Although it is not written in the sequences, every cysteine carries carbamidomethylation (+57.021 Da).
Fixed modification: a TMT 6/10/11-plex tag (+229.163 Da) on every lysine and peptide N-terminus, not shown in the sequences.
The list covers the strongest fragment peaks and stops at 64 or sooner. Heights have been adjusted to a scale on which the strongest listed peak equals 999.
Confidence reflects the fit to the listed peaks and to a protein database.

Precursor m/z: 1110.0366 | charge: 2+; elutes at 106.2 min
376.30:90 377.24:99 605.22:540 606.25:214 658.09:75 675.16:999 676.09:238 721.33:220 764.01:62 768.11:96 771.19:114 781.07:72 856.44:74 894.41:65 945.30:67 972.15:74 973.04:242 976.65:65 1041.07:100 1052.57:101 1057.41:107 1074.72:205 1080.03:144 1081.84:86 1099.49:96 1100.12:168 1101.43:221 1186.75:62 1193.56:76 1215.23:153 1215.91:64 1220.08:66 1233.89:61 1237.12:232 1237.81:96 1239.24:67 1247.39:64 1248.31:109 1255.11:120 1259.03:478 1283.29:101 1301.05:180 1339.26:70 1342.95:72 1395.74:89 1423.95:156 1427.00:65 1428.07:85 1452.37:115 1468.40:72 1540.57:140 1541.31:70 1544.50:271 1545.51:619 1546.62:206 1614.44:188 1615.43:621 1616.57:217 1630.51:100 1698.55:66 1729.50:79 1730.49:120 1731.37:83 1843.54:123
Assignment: FLDYGFFYFDGSEVQR
Estimated confidence: 0.90
Mods: only the fixed ones | Elemental formula: C104[13C]4H144N21[15N]O29 | Calculated mass: 2218.0574 Da | Precursor mass error: +0.6 ppm | Cleavages seen: 7 of 15 | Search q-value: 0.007 | Residues the ladder does not order: G5-F6, Y8-D10, G11-R16
Ions assigned: 675.16 -> y_6; 605.22 -> b_3; 1544.50 -> b_10; 676.09 -> y_6 13C; 606.25 -> b_3 13C; 1614.44 -> y_13; 1100.12 -> y_9; 377.24 -> b_1; 768.11 -> b_4; 1729.50 -> y_14; 658.09 -> y_6-NH3; 972.15 -> b_6; 1247.39 -> y_10

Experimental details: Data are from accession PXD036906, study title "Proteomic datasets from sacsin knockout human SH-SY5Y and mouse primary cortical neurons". The origin of the sample is Mus musculus. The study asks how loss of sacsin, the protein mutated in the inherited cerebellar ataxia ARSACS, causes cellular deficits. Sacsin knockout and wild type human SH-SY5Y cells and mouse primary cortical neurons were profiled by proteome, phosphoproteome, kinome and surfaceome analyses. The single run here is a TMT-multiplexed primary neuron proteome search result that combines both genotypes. The protease here was trypsin. Fragmentation mode: CID. Expect fragment mass errors of up to 0.5 m/z.